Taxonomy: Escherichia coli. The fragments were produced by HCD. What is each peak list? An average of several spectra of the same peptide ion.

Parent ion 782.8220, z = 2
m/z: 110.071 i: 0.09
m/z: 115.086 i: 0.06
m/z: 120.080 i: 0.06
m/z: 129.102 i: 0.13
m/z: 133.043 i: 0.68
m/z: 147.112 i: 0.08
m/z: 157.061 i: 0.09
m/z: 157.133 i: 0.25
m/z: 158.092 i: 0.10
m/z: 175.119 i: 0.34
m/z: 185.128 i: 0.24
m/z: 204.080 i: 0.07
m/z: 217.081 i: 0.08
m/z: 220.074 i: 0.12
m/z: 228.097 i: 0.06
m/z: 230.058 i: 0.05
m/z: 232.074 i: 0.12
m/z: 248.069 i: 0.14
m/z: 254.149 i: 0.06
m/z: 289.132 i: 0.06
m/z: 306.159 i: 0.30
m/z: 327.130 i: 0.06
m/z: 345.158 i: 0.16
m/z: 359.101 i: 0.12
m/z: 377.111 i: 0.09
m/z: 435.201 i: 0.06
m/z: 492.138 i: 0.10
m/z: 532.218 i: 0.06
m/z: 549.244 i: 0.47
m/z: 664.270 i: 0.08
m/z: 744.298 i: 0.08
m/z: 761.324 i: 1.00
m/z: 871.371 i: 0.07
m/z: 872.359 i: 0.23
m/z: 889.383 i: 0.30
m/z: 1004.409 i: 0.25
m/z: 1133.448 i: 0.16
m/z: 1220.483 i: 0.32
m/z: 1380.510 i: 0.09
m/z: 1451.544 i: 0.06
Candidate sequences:
* IAC[+57.0215]SEDQPDNEMR, probability 99%
Mods: carbamidomethylation on C3
Formula: C60H97N19O26S2
Explained intensity: 91%
Protein: Catabolite repressor/activator (cra, P0ACP1)
Residues: 96-108
Residues whose order the peaks leave open: none
Labelled peaks: 133.043 Imm-C(cam), 157.133 a2, 158.092 y1-17, 175.119 y1, 185.128 b2, 204.080 internal AC[+57.0215]-28, 217.081 internal SE, 220.074 internal C[+57.0215]S-28, 230.058 internal C[+57.0215]S-18, 232.074 internal AC[+57.0215], 248.069 internal C[+57.0215]S, 289.132 y2-17, 306.159 y2, 327.130 internal PDN, 345.158 b3, 359.101 internal C[+57.0215]SE-18, 377.111 internal C[+57.0215]SE, 435.201 y3, 492.138 internal C[+57.0215]SED, 532.218 y4-17, 549.244 y4, 664.270 y5, 744.298 y6-17, 761.324 y6, 871.371 y7-18, 872.359 y7-17, 889.383 y7, 1004.409 y8, 1133.448 y9, 1220.483 y10, 1380.510 y11, 1451.544 y12